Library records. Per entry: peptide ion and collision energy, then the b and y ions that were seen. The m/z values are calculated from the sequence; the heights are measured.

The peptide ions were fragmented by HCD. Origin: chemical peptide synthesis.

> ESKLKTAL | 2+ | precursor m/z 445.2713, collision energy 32
  132.1019,999 y1
  203.1390,579 y2
  217.0819,70 b2
  273.1865,30 y5(2+)
  304.1867,649 y3
  337.2340,230 y6(2+)
  345.1768,50 b3
  379.7240,330 b7(2+)
  380.7500,350 y7(2+)
  432.2816,619 y4
  458.2609,180 b4
  545.3657,639 y5
  586.3559,80 b5
  673.4607,260 y6
  687.4036,60 b6
  758.4407,180 b7
  760.4927,90 y7

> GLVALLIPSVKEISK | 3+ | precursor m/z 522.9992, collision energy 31
  147.1128,20 y1
  171.1128,350 b2
  234.1448,20 y2
  270.1812,210 b3
  341.2183,80 b4
  347.2289,20 y3
  395.7371,10 y7(2+)
  444.2635,599 y8(2+)
  454.3024,30 b5
  476.2715,20 y4
  500.8055,200 y9(2+)
  557.3475,100 y10(2+)
  567.3865,10 b6
  604.3665,30 y5
  613.8896,190 y11(2+)
  649.4081,250 y12(2+)
  698.9423,80 y13(2+)
  703.4349,20 y6
  790.4669,50 y7
  887.5197,999 y8
  1000.6037,110 y9
  1113.6877,50 y10

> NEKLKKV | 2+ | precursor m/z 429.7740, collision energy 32
  118.0863,460 y1
  244.0928,380 b2
  246.1812,889 y2
  308.2312,180 y5(2+)
  371.2345,589 b6(2+)
  372.1878,180 b3
  372.7525,260 y6(2+)
  374.2762,380 y3
  485.2718,999 b4
  487.3603,370 y4
  613.3668,190 b5
  615.4552,879 y5
  744.4978,220 y6

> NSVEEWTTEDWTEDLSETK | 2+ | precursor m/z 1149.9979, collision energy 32
  147.1128,90 y1
  202.0822,549 b2
  248.1605,390 y2
  301.1506,849 b3
  377.2031,140 y3
  430.1932,430 b4
  464.2351,699 y4
  559.2358,310 b5
  577.3192,589 y5
  692.3461,500 y6
  727.3201,80 y12(2+)
  745.3151,170 b6
  821.3887,450 y7
  846.3629,150 b7
  922.4364,629 y8
  1108.5157,629 y9
  1223.5426,569 y10
  1352.5852,500 y11
  1453.6329,779 y12
  1554.6805,999 y13
  1740.7599,430 y14
  1869.8025,200 y15
  1998.8451,120 y16